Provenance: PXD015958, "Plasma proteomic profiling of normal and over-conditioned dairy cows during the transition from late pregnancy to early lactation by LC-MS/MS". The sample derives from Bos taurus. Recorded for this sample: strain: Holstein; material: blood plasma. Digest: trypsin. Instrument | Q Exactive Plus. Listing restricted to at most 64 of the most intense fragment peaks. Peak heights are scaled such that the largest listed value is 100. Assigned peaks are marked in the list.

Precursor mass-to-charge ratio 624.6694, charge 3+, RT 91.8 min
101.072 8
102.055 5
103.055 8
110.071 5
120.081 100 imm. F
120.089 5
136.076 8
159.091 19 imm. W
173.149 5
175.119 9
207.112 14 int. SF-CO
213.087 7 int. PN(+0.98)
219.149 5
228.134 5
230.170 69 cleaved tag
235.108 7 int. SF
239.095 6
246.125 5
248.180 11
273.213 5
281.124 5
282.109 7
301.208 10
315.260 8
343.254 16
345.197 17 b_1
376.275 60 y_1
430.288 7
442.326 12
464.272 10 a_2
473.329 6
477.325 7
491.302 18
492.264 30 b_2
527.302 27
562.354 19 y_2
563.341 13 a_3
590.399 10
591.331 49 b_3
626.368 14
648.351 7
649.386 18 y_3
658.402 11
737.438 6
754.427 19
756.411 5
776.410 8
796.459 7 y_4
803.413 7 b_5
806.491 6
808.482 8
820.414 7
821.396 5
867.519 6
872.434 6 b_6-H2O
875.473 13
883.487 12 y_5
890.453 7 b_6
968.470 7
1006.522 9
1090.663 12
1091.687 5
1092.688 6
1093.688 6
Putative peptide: (+229.16)-DFVPN(+0.98)SVSFSWK(+229.16) (0.98)
Modifications: a TMT 6/10/11-plex tag on the N-terminus, deamidation on N5 and a TMT 6/10/11-plex tag on K12
Elemental formula: C83[13C]8H132N16[15N]2O24
Bond coverage: 10 of 11
Measured neutral mass: 1870.986 Da
Stretches of unproven order: P4-N5